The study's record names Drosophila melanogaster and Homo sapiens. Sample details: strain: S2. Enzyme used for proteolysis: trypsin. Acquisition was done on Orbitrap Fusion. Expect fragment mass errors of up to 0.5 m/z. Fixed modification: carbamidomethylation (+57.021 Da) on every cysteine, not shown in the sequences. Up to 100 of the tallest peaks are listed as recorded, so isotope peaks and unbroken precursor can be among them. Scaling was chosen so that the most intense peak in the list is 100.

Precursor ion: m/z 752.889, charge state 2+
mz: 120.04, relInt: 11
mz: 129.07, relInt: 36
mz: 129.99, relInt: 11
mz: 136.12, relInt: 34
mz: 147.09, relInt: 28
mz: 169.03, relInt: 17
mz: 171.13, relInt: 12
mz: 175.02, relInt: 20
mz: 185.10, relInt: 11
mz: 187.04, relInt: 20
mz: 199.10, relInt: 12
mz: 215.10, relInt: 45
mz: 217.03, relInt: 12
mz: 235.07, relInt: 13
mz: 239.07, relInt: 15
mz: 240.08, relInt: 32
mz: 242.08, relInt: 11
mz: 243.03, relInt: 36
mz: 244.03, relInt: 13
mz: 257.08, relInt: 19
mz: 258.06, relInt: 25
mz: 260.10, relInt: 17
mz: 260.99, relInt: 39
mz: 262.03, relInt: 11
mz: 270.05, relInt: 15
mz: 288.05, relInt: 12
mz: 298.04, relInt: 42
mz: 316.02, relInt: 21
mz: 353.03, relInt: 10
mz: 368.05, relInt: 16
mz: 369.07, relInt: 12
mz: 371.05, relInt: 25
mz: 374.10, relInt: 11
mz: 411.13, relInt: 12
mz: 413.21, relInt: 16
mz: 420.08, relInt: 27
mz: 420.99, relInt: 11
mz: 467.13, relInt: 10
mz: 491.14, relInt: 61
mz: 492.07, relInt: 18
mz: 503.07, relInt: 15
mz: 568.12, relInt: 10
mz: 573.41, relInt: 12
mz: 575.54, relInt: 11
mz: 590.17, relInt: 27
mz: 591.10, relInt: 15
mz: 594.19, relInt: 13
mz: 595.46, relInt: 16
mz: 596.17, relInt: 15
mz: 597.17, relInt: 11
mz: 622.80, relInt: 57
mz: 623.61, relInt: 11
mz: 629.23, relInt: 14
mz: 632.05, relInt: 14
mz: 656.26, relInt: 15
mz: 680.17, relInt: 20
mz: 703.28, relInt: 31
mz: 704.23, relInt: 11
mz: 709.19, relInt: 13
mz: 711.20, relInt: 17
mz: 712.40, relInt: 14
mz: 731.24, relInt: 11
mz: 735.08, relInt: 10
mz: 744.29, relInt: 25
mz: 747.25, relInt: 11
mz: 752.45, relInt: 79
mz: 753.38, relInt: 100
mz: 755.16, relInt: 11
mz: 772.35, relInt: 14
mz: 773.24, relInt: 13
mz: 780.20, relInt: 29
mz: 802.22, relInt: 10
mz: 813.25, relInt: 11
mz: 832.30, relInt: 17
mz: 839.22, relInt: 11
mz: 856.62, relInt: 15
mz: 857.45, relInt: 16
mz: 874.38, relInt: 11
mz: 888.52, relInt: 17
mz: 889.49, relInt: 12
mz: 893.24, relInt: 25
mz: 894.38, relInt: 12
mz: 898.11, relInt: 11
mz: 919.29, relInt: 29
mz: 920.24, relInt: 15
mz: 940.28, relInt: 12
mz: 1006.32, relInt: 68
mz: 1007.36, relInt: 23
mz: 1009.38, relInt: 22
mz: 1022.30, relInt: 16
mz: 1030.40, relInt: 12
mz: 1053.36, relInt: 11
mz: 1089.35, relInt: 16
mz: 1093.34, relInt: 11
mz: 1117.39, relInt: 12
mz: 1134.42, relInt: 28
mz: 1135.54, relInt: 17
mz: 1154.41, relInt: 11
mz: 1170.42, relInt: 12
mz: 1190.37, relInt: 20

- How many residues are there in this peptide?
  13 residues.

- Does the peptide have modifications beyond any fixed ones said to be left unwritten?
  No.

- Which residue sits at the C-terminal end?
  That is lysine (K).

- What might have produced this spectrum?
  IEQQSSELVACLK - almost certain, 99%

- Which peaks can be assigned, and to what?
  y1 at 147.09, y2 at 260.10, y3 at 420.08, y4 at 491.14, y5 at 590.17, y6 at 703.28, y7 at 832.30, y8 at 919.29, y9 at 1006.32, y10 at 1134.42, b2 at 243.03, b3 at 371.05, b7 at 802.22, y1-H2O at 129.07, y2-H2O at 242.08, y10-NH3 at 1117.39, b3-H2O at 353.03, b5-H2O at 568.12, a2 at 215.10, y4 iso1 at 492.07, y6 iso1 at 704.23, y8 iso1 at 920.24, y9 iso1 at 1007.36, y10 iso1 at 1135.54

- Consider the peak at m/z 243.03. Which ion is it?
  Peak m/z 243.03 -> b2: the first 2 residues (IE), charge 1+.

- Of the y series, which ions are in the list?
  y1, y2, y3, y4, y5, y6, y7, y8, y9 and y10.